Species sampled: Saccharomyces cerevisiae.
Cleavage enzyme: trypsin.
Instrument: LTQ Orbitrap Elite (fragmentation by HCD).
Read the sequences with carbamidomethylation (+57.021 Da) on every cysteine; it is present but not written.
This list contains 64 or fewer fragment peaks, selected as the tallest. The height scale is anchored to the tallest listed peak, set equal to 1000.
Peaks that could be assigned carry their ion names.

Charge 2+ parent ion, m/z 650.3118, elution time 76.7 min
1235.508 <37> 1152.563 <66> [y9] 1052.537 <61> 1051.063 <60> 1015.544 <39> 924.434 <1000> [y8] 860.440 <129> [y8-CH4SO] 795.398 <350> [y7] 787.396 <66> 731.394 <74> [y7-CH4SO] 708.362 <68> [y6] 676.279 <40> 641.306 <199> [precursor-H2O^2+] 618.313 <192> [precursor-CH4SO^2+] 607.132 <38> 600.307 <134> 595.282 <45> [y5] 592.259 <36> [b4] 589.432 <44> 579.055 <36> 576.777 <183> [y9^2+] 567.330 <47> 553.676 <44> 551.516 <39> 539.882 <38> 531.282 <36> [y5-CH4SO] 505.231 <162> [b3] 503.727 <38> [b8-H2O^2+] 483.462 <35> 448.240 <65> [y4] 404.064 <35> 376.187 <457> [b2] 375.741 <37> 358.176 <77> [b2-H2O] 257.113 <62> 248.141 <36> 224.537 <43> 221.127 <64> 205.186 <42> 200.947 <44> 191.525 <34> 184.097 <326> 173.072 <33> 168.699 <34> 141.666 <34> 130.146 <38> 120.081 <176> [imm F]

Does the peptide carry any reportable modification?
Yep: succinylation on K2 and oxidation on M6.

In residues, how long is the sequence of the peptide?
It has 10 residues.

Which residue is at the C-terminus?
K (lysine).

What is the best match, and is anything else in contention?
1. FK(succ)ESLM(ox)ATEK: 0.99

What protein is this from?
Cytochrome c oxidase subunit 13, mitochondrial (COX13, P32799), residues 33 to 42.

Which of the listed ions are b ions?
b2, b3 and b4.